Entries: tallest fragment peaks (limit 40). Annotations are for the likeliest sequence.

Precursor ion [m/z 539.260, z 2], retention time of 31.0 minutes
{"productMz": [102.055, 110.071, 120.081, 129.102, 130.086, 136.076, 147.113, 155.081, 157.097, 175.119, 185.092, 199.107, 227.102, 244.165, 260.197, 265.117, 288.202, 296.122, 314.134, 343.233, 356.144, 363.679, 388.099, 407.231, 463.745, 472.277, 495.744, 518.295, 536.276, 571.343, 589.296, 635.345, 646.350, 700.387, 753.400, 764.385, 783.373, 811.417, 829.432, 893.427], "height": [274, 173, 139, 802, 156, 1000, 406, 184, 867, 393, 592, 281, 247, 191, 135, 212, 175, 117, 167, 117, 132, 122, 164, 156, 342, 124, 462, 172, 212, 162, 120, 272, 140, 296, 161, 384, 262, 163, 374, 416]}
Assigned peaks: y1+ (147.113), y2+ (260.197), y3+ (407.231), y4+ (536.276), y5+ (635.345), y6+ (764.385), y7+ (893.427), y8++ (495.744), b2+ (185.092), b3+ (314.134), y1-H2O+ (129.102), y1-NH3+ (130.086), y3-CH4SO+ (343.233), y4-CH4SO+ (472.277), y5-CH4SO+ (571.343), y6-CH4SO+ (700.387), y7-CH4SO+ (829.432), y8-CH4SO++ (463.745), b3-H2O+ (296.122), a2+ (157.097), internal PEE (356.144), imm E (102.055)
Likeliest peptide: SPEEVEM[+15.9949]LK (0.99)
PTMs: oxidation on M7 | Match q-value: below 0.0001 | Order not shown by the fragments: none

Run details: Taxon: Drosophila melanogaster. Digested with trypsin. Fragmentation: HCD; instrument: Q Exactive.